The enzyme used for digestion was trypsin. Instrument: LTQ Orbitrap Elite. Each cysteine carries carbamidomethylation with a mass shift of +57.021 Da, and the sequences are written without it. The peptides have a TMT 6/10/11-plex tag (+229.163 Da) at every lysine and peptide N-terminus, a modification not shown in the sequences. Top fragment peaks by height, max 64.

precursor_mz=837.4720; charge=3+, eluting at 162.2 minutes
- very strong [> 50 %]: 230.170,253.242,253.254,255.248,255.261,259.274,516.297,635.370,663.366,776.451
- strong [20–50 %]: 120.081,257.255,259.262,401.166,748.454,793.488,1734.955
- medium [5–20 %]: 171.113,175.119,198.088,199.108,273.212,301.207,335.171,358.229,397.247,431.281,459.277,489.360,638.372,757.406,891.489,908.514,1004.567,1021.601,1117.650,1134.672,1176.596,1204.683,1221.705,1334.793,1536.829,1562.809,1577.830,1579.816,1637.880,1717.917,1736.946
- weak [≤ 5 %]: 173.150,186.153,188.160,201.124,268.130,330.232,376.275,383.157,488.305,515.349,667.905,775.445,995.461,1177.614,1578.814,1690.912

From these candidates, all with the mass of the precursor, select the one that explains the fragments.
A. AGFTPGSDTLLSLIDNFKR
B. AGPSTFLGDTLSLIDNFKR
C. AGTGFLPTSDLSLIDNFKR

Choice C, AGTGFLPTSDLSLIDNFKR.

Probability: 0.99
What each peak is: 175.119 -> y1, 793.488 -> y4, 397.247 -> y4^2+, 908.514 -> y5, 1021.601 -> y6, 1134.672 -> y7, 1221.705 -> y8, 1334.793 -> y9, 667.905 -> y9^2+, 1734.955 -> y13, 301.207 -> b1, 358.229 -> b2, 459.277 -> b3, 516.297 -> b4, 663.366 -> b5, 776.451 -> b6, 1176.596 -> b10, 1717.917 -> b15, 515.349 -> y2-17, 891.489 -> y5-17, 1004.567 -> y6-17, 1117.650 -> y7-17, 1204.683 -> y8-17, 273.212 -> a1, 330.232 -> a2, 431.281 -> a3, 488.305 -> a4, 635.370 -> a5, 748.454 -> a6, 171.113 -> int. PT-28, 199.108 -> int. PT, 201.124 -> int. LS, 401.166 -> int. PTSD, 120.081 -> F immonium, 230.170 -> whole tag